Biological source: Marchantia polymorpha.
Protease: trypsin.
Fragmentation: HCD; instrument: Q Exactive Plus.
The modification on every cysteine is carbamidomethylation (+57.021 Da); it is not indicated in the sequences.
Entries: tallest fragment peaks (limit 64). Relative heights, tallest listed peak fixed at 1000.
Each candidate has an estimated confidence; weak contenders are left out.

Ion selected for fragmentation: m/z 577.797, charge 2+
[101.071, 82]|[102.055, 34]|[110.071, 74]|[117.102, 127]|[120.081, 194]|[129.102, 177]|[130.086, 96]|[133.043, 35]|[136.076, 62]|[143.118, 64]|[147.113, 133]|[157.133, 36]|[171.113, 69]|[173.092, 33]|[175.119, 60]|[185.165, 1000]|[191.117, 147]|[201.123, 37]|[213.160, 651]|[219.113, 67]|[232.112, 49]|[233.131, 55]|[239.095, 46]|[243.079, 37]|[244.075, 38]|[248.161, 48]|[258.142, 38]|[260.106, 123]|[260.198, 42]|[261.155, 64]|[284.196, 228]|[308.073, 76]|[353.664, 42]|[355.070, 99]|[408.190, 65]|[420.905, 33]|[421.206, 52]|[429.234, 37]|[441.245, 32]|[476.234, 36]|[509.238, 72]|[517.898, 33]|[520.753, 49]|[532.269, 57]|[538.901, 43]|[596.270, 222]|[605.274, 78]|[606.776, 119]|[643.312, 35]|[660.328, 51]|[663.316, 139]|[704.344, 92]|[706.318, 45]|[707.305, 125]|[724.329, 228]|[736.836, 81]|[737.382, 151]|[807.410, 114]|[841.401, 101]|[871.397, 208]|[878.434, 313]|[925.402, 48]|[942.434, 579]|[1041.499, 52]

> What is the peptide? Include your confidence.
LVAFQSTM(+15.99)NK
Certainty: 0.99

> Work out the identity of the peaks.
101.071 = Q immonium; 120.081 = F immonium; 129.102 = y1-H2O; 130.086 = y1-NH3; 143.118 = internal-VA-CO; 147.113 = y1; 171.113 = internal-VA; 185.165 = a2; 191.117 = internal-AF-CO; 213.160 = b2; 219.113 = internal-AF; 261.155 = y2; 284.196 = b3; 353.664 = y6-H2O++; 408.190 = y3; 509.238 = y4; 532.269 = y5-CH4SO; 596.270 = y5; 660.328 = y6-CH4SO; 706.318 = y6-H2O; 707.305 = y6-NH3; 724.329 = y6; 871.397 = y7; 878.434 = y8-CH4SO; 925.402 = y8-NH3; 942.434 = y8; 1041.499 = y9
Further peaks fit a co-eluting peptide: VCM(+15.99)LGDAQHVEEAEK [z=3] - 260.106 = b2; 476.234 = y4; 605.274 = y5; 704.344 = y6; 841.401 = y7